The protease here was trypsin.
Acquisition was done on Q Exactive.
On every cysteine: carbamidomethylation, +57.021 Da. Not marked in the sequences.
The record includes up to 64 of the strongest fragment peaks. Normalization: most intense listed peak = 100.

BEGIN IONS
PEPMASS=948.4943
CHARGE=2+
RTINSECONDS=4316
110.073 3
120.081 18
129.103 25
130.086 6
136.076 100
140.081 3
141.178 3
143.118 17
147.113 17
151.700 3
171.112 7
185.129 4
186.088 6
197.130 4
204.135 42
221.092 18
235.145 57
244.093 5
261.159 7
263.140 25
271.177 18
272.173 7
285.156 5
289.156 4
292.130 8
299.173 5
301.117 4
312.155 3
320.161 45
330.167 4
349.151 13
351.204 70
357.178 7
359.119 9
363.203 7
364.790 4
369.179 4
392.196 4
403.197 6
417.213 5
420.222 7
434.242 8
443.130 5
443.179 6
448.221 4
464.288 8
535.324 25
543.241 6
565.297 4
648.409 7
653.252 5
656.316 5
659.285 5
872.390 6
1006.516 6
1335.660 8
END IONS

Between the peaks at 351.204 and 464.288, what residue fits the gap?
The gap is 113.084, which matches leucine or isoleucine (L/I), residue mass 113.084.

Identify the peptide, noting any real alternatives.
VYGAGIDTLDNEIAIFGK
Certainty: 0.99

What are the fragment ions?
  120.081 imm F
  129.103 y1-H2O
  130.086 y1-NH3
  136.076 imm Y
  143.118 internal-GI-CO
  147.113 y1
  171.112 internal-GI
  185.129 internal-IA
  186.088 internal-GAG
  204.135 y2
  221.092 internal-YG
  235.145 a2
  244.093 internal-NE
  261.159 internal-IF
  263.140 b2
  292.130 internal-YGA
  299.173 internal-GAGI
  312.155 internal-IDT-H2O
  320.161 b3
  330.167 internal-IDT
  349.151 internal-YGAG
  351.204 y3
  357.178 internal-NEI
  359.119 internal-DNE
  420.222 a5
  448.221 b5
  464.288 y4
  535.324 y5
  648.409 y6
  1006.516 y9